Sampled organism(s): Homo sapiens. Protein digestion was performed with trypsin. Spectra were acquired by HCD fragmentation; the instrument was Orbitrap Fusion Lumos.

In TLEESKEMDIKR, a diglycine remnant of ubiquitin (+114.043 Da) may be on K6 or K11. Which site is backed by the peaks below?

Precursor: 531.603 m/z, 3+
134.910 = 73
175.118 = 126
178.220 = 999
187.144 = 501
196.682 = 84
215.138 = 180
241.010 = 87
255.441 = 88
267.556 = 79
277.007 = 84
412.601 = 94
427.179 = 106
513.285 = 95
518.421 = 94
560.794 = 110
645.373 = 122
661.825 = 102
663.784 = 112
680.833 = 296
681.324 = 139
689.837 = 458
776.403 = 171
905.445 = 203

The residue carrying it is K11: TLEESKEMDIK(gg)R. y4 at 645.373, y5 at 776.403 and y6 at 905.445 can be matched with the modification on K11, but not with it on K6.

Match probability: 99%
Peak assignments:
a2 187.14
y10 2+ 689.84
y10-H2O 2+ 680.83
y6 905.45
b2 215.14
y5 776.40
y10-NH3 2+ 681.32
y1 175.12
y4 645.37
y8 2+ 560.79